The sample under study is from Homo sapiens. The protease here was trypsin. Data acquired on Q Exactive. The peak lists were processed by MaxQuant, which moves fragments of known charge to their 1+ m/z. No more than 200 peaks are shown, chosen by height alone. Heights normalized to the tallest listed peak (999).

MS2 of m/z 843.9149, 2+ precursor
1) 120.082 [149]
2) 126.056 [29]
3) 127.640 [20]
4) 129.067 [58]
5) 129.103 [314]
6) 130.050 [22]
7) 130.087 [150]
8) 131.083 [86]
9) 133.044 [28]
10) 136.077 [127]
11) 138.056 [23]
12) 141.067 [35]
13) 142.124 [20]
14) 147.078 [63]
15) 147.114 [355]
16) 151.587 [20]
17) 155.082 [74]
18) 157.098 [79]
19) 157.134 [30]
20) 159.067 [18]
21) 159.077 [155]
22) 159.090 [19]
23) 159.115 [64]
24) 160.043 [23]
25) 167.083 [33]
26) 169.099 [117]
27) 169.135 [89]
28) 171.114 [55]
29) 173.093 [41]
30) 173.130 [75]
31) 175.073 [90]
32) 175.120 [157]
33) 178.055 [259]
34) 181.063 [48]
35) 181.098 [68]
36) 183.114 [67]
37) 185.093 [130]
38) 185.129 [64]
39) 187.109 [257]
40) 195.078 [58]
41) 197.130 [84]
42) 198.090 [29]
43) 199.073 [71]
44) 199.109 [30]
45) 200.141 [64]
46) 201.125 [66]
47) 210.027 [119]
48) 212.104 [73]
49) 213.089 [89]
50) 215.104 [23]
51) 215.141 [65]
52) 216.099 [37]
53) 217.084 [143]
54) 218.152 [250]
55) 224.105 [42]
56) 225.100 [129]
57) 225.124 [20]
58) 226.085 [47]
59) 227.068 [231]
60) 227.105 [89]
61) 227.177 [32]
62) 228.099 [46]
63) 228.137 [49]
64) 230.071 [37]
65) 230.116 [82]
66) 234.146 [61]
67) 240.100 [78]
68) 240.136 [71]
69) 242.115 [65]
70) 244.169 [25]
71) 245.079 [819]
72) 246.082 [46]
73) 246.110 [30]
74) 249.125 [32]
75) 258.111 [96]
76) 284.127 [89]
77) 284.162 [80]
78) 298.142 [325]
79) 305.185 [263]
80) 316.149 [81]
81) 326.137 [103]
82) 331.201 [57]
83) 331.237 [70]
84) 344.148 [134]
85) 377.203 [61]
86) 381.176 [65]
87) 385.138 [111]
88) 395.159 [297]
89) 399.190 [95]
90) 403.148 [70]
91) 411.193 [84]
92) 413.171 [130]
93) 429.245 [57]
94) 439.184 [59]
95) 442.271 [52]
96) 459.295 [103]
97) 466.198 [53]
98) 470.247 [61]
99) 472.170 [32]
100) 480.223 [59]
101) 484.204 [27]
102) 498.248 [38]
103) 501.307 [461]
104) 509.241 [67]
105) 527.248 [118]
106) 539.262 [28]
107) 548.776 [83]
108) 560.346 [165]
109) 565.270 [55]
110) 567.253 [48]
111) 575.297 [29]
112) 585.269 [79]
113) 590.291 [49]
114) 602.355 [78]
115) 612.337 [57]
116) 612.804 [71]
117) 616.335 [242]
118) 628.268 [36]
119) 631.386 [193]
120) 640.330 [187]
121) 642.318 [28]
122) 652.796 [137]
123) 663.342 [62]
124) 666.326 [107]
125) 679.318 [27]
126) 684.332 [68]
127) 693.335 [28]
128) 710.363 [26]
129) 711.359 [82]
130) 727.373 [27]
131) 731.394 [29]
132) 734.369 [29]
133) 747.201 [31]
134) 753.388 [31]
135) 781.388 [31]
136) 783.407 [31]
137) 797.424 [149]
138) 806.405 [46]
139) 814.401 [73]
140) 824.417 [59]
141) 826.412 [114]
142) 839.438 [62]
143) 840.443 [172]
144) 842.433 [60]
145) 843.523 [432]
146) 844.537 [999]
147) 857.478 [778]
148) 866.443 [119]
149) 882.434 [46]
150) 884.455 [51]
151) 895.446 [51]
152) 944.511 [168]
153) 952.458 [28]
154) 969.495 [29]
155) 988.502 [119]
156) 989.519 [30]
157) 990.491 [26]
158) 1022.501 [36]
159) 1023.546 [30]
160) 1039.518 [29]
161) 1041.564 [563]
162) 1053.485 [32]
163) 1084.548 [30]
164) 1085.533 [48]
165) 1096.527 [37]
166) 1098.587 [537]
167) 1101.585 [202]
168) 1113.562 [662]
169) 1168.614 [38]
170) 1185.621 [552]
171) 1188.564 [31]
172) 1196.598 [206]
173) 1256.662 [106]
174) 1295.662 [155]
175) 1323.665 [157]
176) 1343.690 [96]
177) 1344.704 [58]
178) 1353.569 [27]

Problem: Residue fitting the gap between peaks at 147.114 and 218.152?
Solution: The peaks are 71.038 apart, matching alanine (A) with residue mass 71.037.

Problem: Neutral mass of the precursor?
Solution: Subtract 1.00728 from the m/z and multiply the result by 2: 1685.815 Da.

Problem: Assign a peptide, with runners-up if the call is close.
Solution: {"EDVSASGPSPEATQLAK": "99%"}

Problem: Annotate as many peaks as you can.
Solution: 129.103 (y1-H2O); 130.087 (y1-NH3); 147.114 (y1); 198.090 (internal ASG-H2O); 200.141 (y2-H2O); 201.125 (y2-NH3); 216.099 (internal ASG); 217.084 (a2); 218.152 (y2); 224.105 (internal SGP-H2O); 227.068 (b2-H2O); 228.099 (internal SAS-H2O); 242.115 (internal SGP); 245.079 (b2); 246.082 (b2 isotope); 246.110 (internal SAS); 298.142 (internal PEA); 316.149 (a3); 326.137 (b3-H2O); 331.237 (y3); 344.148 (b3); 399.190 (internal PEAT); 411.193 (internal PSPE); 413.171 (b4-H2O); 429.245 (y8++); 442.271 (y4-NH3); 459.295 (y4); 484.204 (b5-H2O); 527.248 (internal PEATQ); 560.346 (y5); 628.268 (b7-H2O); 631.386 (y6); 640.330 (internal PEATQL); 663.342 (y14-H2O++); 857.478 (y8); 944.511 (y9); 1023.546 (y10-H2O); 1041.564 (y10); 1098.587 (y11); 1185.621 (y12); 1256.662 (y13); 1343.690 (y14); 1344.704 (y14 isotope)

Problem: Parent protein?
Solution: Msx2-interacting protein (SPEN, Q96T58), residues 2151 to 2167.

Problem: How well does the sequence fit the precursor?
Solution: Error +2.6 ppm vs. calculated m/z 843.9127.

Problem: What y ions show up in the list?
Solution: y1, y2, y3, y4, y5, y6, y8, y9, y10, y11, y12, y13 and y14.